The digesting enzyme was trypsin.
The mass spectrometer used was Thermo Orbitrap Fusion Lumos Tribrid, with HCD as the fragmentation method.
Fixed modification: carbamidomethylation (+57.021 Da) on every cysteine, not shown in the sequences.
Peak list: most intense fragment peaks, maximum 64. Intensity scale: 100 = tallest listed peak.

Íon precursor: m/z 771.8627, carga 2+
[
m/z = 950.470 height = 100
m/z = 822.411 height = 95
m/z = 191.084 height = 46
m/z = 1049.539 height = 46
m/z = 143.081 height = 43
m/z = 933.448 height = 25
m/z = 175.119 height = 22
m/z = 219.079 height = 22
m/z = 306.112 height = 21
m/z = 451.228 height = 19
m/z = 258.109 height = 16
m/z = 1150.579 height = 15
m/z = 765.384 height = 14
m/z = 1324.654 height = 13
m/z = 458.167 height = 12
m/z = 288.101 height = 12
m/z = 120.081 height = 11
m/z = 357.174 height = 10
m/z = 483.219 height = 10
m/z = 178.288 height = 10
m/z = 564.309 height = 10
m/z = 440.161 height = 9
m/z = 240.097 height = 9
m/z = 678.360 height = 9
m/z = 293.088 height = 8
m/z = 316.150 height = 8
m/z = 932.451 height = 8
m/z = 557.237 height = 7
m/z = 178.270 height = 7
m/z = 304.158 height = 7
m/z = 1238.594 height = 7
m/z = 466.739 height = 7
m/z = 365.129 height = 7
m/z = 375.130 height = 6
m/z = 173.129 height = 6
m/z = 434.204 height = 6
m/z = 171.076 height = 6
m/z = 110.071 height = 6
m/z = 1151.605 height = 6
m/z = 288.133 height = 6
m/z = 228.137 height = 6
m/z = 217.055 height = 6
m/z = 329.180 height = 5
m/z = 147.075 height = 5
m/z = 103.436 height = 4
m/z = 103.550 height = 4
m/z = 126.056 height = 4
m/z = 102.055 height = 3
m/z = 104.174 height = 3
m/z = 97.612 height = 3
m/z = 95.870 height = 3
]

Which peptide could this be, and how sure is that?
SMSSTVQGSNIFER (99%)

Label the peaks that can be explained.
102.055 (imm(E)) | 120.081 (imm(F)) | 175.119 (y(1)) | 191.084 (a(2)) | 219.079 (b(2)) | 288.101 (b(3)-18) | 304.158 (y(2)) | 306.112 (b(3)) | 329.180 (internal-TVQ) | 375.130 (b(4)-18) | 434.204 (y(3)-17) | 451.228 (y(3)) | 466.739 (y(8)-18^2) | 564.309 (y(4)) | 678.360 (y(5)) | 765.384 (y(6)) | 822.411 (y(7)) | 932.451 (y(8)-18) | 933.448 (y(8)-17) | 950.470 (y(8)) | 1049.539 (y(9)) | 1150.579 (y(10)) | 1324.654 (y(12))